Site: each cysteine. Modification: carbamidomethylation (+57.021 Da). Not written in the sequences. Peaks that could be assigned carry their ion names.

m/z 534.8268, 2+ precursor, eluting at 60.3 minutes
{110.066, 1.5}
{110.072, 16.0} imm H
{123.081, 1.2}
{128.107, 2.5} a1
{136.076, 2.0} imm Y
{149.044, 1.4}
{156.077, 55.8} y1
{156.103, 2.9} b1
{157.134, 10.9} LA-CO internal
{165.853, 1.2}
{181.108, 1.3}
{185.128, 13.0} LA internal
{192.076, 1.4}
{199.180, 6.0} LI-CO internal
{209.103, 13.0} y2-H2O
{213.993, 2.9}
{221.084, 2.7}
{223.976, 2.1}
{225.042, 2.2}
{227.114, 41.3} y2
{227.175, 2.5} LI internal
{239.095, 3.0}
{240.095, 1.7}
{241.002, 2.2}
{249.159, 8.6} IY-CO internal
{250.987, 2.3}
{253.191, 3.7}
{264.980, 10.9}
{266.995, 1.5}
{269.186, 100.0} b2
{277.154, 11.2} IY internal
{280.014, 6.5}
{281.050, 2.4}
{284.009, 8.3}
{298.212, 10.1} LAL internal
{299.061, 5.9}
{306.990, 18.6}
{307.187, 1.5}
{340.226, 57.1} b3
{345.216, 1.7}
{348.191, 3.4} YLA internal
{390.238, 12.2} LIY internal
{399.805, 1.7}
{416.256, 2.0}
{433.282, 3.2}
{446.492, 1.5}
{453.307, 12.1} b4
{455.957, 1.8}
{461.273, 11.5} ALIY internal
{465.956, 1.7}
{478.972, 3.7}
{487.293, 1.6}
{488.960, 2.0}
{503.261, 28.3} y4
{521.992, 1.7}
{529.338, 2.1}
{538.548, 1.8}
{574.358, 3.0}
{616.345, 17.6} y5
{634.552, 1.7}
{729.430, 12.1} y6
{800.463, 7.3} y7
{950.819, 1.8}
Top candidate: [+42.0106]-LLALIYLAH
How sure: very high, 99%
Chemical formula: C53H85N11O12; Precursor error: +1.1 ppm; Intensity explained: 79%; Cleavages seen: 7 of 8; Protein: Golgi phosphoprotein 3 (GOLPH3, Q9H4A6); Residues: 236-244; Protein's organism: Homo sapiens

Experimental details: The sample derives from Homo sapiens. MS2 fragmentation method: HCD.